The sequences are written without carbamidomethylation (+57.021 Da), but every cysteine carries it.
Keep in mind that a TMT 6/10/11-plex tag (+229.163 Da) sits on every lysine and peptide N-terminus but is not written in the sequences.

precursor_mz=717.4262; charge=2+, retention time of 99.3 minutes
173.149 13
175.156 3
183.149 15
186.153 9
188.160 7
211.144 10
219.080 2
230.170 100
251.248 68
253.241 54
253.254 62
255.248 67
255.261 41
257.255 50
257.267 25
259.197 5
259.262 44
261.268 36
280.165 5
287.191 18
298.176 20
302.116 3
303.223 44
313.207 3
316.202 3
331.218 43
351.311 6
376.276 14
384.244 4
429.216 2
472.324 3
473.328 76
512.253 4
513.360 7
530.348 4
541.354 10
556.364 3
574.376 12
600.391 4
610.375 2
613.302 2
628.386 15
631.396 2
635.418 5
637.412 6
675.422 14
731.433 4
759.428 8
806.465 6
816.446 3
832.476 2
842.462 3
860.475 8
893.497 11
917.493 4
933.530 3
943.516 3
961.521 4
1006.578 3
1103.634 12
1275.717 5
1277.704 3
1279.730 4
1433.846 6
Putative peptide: TPLSMTTPK 99%
Molecular formula: C58[13C]8H114N12[15N]2O18S
Monoisotopic mass: 1432.8365 Da
Matched intensity: 43%
Bonds covered: 8 of 8
Organism: Mytilus galloprovincialis
Order not fixed by the main ion series: none
Fragment matches:
376.276  y1
473.328  y2
574.376  y3
675.422  y4
806.465  y5
893.497  y6
1006.578  y7
1103.634  y8
331.218  b1
541.354  b3
628.386  b4
759.428  b5
860.475  b6
961.521  b7
556.364  y3-H2O
610.375  b4-H2O
842.462  b6-H2O
943.516  b7-H2O
303.223  a1
513.360  a3
600.391  a4
731.433  a5
832.476  a6
933.530  a7
1433.846  prec
280.165  PLS-H2O internal
298.176  PLS internal
429.216  PLSM internal
230.170  tag ion

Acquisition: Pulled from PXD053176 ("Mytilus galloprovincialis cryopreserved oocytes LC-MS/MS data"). This sample is of Mytilus galloprovincialis origin. The sample: material: oocytes; multiplexed conditions: seawater control, DMSO 1.5 M, ethylene glycol 1.5 M, each cryoprotectant with flash freezing or monitored slow freezing; fraction: 7. Protease used: trypsin. Source instrument: LTQ Orbitrap Elite.